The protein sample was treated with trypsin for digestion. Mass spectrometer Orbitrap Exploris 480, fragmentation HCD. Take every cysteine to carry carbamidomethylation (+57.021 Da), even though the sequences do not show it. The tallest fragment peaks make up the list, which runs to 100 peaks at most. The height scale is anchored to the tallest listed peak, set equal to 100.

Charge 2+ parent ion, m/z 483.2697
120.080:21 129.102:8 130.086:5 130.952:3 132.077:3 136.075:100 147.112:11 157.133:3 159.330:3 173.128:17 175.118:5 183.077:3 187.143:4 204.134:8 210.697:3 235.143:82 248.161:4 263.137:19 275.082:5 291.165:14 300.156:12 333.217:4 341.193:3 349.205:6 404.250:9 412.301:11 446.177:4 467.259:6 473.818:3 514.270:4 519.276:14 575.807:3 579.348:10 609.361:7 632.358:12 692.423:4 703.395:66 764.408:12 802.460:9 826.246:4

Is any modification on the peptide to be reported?
No reportable modification.

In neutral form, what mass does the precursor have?
In daltons, 964.525, from (m/z − 1.00728) × 2.

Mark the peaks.
- y1 +K, 147.112
- y2 +G, 204.134
- y3 +S, 291.165
- y4 +L, 404.250
- y5 +D, 519.276
- y6 +I, 632.358
- y7 +A, 703.395
- y8 +V, 802.460
- b2 +YV, 263.137
- y1-H2O, 129.102
- y1-NH3, 130.086
- a2, 235.143
- AID internal, 300.156
- immonium Y, 136.075

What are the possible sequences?
YVAIDLSGK
Estimated confidence: almost certain
Could also be: none found

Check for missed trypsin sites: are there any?
None were missed.

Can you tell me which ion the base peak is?
Ion: immonium Y. m/z: 136.075. Corresponds to the immonium ion of tyrosine.

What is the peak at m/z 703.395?
At m/z 703.395 the ion is y7, which denotes the last 7 residues (AIDLSGK), charge 1+.